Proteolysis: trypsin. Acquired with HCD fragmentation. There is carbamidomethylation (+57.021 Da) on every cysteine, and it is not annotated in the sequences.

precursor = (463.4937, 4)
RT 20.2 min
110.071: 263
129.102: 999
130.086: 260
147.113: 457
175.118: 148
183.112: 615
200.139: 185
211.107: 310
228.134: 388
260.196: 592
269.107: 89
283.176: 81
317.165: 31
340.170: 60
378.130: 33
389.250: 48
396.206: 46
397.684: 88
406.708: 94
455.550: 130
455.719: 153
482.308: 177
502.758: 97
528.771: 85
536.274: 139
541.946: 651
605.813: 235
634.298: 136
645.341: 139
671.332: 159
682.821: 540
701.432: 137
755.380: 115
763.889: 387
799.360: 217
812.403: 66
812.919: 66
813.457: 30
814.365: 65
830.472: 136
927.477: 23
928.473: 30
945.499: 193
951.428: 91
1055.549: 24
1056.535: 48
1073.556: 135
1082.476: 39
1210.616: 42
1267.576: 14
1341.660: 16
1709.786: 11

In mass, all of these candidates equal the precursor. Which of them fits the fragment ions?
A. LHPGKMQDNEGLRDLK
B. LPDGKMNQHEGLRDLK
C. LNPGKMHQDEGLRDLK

C fits best. b and y ions matched: 4 for A, 4 for B and 13 for C.

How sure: 99%
Fragment matches: y1-H2O (129.102) | y14(3+) (541.946) | y2 (260.196) | y1 (147.113) | b2 (228.134) | y13(2+) (763.889) | b2-NH3 (211.107) | Imm-H (110.071) | y1-NH3 (130.086) | y10(2+) (605.813) | y8 (945.499) | a2 (200.139) | y11(2+) (671.332) | y6 (701.432) | y7 (830.472) | y9 (1073.556) | y13-NH3(2+) (755.380) | y14(4+) (406.708) | int(MH) (269.107) | y9-NH3(2+) (528.771) | int(PGK) (283.176) | y9-NH3 (1056.535) | y10 (1210.616) | int(GKM) (317.165) | y8-NH3 (928.473) | y9-H2O (1055.549) | y11 (1341.660)